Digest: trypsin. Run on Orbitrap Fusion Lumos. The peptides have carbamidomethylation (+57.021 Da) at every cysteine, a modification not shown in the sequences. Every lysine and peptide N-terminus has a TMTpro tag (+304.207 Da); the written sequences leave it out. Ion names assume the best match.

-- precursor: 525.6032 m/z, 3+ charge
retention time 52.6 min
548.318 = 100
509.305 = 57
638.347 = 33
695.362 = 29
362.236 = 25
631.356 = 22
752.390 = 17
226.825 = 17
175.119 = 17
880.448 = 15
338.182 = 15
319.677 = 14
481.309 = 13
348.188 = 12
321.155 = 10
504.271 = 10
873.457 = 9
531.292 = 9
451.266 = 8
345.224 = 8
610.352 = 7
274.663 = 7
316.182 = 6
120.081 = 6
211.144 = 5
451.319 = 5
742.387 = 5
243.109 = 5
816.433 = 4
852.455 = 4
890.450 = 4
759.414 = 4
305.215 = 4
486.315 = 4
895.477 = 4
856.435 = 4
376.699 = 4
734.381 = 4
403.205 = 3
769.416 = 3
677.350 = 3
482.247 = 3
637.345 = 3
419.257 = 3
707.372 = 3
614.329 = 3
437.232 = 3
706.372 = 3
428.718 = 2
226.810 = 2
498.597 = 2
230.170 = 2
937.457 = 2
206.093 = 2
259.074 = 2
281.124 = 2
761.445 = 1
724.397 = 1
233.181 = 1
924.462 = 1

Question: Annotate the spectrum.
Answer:
y4 548.318
b2 509.305
b3 638.347
b4 695.362
b1 362.236
y5-CH4SO 631.356
b5 752.390
y1 175.119
b6 880.448
y2 338.182
a2 481.309
y2-NH3 321.155
precursor-CH4SO+++ 504.271
y8-CH4SO 873.457
y4-NH3 531.292
y3 451.266
a3 610.352
y4++ 274.663
F immonium 120.081
int(PL) 211.144
int(GGQ) 243.109
y7-CH4SO 816.433
a6 852.455
y6-CH4SO 759.414
whole tag 305.215
b5-H2O 734.381
y8 937.457
a5 724.397

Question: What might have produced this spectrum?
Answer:
#1 GFEGGQM[+15.9949]PLYR (confidence 99%)

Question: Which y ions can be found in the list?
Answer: y1, y2, y3, y4 and y8.

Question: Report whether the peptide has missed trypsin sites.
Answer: None were missed.

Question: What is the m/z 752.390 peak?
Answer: The m/z 752.390 peak is b5, meaning the first 5 residues (GFEGG), charge 1+.